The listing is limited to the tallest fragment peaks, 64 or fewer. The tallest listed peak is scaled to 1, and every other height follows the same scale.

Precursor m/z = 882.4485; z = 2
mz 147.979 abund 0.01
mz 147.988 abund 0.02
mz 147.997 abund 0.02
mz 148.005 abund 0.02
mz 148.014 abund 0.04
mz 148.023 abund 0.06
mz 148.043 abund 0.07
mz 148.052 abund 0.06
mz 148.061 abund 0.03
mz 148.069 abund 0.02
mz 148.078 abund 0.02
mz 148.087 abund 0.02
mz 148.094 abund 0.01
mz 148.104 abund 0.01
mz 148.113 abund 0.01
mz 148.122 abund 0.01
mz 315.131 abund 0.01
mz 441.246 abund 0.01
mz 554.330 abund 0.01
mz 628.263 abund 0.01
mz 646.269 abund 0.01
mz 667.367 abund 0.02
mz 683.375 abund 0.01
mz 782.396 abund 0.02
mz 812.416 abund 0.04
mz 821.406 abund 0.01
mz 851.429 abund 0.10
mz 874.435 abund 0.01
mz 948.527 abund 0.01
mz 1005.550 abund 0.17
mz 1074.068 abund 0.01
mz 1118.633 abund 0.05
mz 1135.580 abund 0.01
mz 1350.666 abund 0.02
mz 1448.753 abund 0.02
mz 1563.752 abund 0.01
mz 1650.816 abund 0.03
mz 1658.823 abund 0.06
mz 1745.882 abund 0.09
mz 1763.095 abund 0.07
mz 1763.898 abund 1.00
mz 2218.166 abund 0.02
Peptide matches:
1. LSDDNTIGK(+8.01)EEIQQR(+10.01), 99%
Modified residues: a heavy SILAC label on K9 and a heavy SILAC label on R15 | Molecular formula: C59[13C]12H120N16[15N]6O29 | Theoretical neutral mass: 1762.8816 Da | Mass error: +0.5 ppm | Intensity explained: 63% | Cleavages seen: 11 of 14 | Organism: Homo sapiens | Stretches of unproven order: N5-T6, Q13-R15
What each peak is:
mz 147.979 abund 0.01 "?"
mz 147.988 abund 0.02 "?"
mz 147.997 abund 0.02 "?"
mz 148.005 abund 0.02 "?"
mz 148.014 abund 0.04 "?"
mz 148.023 abund 0.06 "?"
mz 148.043 abund 0.07 "?"
mz 148.052 abund 0.06 "?"
mz 148.061 abund 0.03 "?"
mz 148.069 abund 0.02 "?"
mz 148.078 abund 0.02 "?"
mz 148.087 abund 0.02 "?"
mz 148.094 abund 0.01 "?"
mz 148.104 abund 0.01 "?"
mz 148.113 abund 0.01 "?"
mz 148.122 abund 0.01 "?"
mz 315.131 abund 0.01 "?"
mz 441.246 abund 0.01 "y3"
mz 554.330 abund 0.01 "y4"
mz 628.263 abund 0.01 "b6-H2O"
mz 646.269 abund 0.01 "b6"
mz 667.367 abund 0.02 "y11++"
mz 683.375 abund 0.01 "y5"
mz 782.396 abund 0.02 "y13++"
mz 812.416 abund 0.04 "y6"
mz 821.406 abund 0.01 "?"
mz 851.429 abund 0.10 "?"
mz 874.435 abund 0.01 "?"
mz 948.527 abund 0.01 "y7"
mz 1005.550 abund 0.17 "y8"
mz 1074.068 abund 0.01 "?"
mz 1118.633 abund 0.05 "y9"
mz 1135.580 abund 0.01 "?"
mz 1350.666 abund 0.02 "?"
mz 1448.753 abund 0.02 "y12"
mz 1563.752 abund 0.01 "?"
mz 1650.816 abund 0.03 "y14"
mz 1658.823 abund 0.06 "?"
mz 1745.882 abund 0.09 "?"
mz 1763.095 abund 0.07 "?"
mz 1763.898 abund 1.00 "precursor"
mz 2218.166 abund 0.02 "?"

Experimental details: The analysed material came from Homo sapiens. Experimental condition: strain: Jurkat T cells with heavy-labelled Raji B cells; material: PD-1-OST affinity-purified complexes from cell lysate; extract: Strep-Tactin affinity purification. The protease here was trypsin. Note that the instrument was Orbitrap Fusion Lumos. Fragment peaks have been charge-reduced to 1+ wherever their charge could be determined.